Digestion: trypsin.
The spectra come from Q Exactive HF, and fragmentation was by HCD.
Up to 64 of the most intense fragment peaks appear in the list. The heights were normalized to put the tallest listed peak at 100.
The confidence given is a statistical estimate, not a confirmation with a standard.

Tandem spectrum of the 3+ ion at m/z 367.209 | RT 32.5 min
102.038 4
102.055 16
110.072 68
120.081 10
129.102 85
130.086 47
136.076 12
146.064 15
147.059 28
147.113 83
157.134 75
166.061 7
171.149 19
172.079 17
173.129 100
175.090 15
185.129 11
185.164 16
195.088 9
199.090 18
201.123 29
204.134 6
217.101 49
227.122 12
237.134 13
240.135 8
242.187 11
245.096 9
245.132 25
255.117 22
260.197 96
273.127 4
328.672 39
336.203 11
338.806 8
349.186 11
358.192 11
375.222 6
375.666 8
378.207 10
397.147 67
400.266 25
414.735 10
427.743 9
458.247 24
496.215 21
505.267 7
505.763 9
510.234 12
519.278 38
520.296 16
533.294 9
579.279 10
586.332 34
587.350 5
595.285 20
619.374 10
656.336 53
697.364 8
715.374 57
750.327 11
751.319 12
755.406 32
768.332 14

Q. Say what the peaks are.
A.
147.113 → y1
400.266 → y3
586.332 → y5
715.374 → y6
358.192 → y6++
414.735 → y7++
458.247 → y8++
185.129 → b2
129.102 → y1-H2O
130.086 → y1-NH3
697.364 → y6-H2O
349.186 → y6-H2O++
157.134 → a2
102.055 → Imm-E

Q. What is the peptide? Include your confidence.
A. AISLEGEPRK (0.99)

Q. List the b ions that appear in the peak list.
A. b2.

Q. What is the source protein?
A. Disks large homolog 2 (Dlg2, Q91XM9), residues 412 to 421.

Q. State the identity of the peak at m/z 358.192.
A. It is y6++ at m/z 358.192: the last 6 residues (EGEPRK), charge 2+.

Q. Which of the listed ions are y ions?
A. y1, y3, y5, y6, y7 and y8.